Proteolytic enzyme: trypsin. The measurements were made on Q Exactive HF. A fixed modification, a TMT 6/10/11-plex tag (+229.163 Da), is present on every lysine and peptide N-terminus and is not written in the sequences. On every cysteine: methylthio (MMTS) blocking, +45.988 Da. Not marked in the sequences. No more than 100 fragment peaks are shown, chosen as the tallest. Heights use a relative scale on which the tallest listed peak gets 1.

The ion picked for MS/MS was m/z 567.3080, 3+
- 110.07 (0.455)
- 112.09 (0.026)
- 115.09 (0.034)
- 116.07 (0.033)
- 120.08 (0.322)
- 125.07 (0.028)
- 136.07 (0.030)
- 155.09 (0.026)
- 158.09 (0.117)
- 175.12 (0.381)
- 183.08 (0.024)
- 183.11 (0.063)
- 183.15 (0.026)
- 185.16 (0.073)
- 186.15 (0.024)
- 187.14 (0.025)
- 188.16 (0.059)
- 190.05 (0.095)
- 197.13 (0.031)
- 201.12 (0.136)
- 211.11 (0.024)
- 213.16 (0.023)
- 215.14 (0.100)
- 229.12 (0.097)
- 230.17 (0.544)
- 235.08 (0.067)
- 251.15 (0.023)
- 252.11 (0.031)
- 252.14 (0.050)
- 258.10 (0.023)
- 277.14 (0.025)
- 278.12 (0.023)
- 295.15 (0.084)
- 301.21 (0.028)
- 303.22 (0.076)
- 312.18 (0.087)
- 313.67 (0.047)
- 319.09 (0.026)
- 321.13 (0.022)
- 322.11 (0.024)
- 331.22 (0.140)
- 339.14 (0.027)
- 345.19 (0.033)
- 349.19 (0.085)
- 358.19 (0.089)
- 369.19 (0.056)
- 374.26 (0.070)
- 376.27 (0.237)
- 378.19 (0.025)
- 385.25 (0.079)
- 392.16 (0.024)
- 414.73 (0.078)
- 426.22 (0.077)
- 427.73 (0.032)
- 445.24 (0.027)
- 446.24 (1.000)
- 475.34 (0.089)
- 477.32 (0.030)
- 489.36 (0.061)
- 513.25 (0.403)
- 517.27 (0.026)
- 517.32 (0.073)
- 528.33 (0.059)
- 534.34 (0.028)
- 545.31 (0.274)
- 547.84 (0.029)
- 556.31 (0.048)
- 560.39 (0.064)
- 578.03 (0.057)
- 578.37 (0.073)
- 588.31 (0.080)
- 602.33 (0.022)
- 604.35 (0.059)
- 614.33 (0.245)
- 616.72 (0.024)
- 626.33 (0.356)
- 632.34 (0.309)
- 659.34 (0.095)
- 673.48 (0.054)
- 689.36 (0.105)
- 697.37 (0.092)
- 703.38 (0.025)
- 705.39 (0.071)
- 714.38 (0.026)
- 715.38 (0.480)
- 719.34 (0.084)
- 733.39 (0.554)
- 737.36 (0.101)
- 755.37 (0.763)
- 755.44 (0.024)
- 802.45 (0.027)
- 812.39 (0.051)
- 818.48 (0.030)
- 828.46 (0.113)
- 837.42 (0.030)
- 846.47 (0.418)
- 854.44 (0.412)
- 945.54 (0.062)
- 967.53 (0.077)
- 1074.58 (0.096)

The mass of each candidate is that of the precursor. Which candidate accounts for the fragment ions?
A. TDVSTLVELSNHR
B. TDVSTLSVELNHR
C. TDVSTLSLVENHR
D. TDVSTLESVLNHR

Candidate A.

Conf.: 99%
Ions assigned:
immonium H: 110.07
immonium R-NH3: 112.09
y1-NH3: 158.09
y1: 175.12
LS-H2O internal: 183.11
LV-CO internal: 185.16
TL-CO internal: 187.14
TL-H2O internal: 197.13
LS internal: 201.12
VE-H2O internal: 211.11
LV internal: 213.16
TL internal: 215.14
VE internal: 229.12
tag ion: 230.17
NH internal: 252.11
y2-NH3: 295.15
a1: 303.22
y2: 312.18
y5²⁺: 313.67
SNH-H2O internal: 321.13
b1: 331.22
SNH internal: 339.14
y6-H2O²⁺: 369.19
y6²⁺: 378.19
y3: 426.22
y7²⁺: 427.73
b2: 446.24
y4: 513.25
a3: 517.32
b3: 545.31
a4: 604.35
b4-H2O: 614.33
y5: 626.33
b4: 632.34
a5: 705.39
b5-H2O: 715.38
b5: 733.39
y6-H2O: 737.36
y6: 755.37
a6: 818.48
b6-H2O: 828.46
y7-NH3: 837.42
b6: 846.47
y7: 854.44
b7: 945.54
y8: 967.53
b8: 1074.58